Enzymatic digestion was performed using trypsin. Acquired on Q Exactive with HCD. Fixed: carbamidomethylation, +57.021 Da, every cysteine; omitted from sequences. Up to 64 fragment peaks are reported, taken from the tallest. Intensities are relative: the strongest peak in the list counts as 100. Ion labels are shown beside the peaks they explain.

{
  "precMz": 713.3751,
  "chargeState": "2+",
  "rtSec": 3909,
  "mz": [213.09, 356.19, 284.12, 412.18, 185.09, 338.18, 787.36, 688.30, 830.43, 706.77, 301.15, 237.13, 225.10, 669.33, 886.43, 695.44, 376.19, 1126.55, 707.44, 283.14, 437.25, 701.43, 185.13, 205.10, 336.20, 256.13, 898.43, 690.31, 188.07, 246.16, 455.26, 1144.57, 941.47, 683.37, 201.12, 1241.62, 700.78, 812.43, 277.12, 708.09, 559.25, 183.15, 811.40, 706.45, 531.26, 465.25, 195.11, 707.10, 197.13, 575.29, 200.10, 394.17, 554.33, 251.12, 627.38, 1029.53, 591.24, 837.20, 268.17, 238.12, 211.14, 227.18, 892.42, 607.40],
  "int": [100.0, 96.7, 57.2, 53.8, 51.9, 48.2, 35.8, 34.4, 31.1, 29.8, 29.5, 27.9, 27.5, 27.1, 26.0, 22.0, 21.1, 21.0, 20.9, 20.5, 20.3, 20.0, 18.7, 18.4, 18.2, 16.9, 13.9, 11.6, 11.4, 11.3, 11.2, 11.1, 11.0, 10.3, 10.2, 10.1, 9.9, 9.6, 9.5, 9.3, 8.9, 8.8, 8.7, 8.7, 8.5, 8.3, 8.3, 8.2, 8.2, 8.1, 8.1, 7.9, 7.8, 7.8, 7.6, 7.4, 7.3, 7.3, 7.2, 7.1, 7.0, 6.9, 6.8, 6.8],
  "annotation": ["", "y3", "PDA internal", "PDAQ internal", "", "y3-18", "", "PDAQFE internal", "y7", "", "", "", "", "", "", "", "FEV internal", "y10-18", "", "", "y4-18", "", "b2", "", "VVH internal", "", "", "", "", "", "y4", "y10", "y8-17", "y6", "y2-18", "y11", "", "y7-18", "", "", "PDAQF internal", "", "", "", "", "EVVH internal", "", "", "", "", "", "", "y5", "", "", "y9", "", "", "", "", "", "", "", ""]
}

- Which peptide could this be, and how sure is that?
  #1 ALPDAQFEVVHSL | 99%

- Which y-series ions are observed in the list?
  y3, y4, y5, y6, y7, y9, y10 and y11.

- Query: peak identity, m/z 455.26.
  The peak at m/z 455.26 comes from y4, that is, the last 4 residues (VHSL), charge 1+.

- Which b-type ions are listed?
  b2.

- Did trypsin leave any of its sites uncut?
  None.